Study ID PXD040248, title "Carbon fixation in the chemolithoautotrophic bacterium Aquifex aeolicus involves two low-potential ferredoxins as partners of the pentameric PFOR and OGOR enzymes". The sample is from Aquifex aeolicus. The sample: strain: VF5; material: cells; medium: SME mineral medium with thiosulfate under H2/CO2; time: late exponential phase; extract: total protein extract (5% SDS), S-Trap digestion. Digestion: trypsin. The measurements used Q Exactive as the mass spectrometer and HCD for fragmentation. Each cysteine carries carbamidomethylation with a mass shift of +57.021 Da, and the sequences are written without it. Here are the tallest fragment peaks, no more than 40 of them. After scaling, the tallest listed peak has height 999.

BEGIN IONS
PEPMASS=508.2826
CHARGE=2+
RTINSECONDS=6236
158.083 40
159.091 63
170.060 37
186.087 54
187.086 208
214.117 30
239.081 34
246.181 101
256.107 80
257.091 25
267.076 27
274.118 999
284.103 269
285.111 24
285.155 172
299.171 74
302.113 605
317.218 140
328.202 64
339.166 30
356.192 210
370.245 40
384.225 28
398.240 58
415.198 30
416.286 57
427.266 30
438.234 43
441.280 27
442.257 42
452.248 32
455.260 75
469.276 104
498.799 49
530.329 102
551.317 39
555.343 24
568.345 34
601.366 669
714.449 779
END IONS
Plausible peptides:
* DWIANVAVK: 0.99
PTMs: none
Error: +0.8 ppm
Explained intensity: 81%
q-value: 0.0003
Source protein: Sulfide-quinone reductase (sqr, O67931)
Protein positions: 216-224
Specificity: one end was not made by the enzyme
Fragment ions:
246.181  y2
317.218  y3
416.286  y4
530.329  y5
601.366  y6
714.449  y7
302.113  b2
415.198  b3
442.257  y8-NH3^2+
284.103  b2-H2O
274.118  a2
186.087  int(AN)
214.117  int(NV)
285.155  int(ANV)
299.171  int(IAN)
356.192  int(ANVA)
384.225  int(NVAV)
398.240  int(IANV)
159.091  Imm-W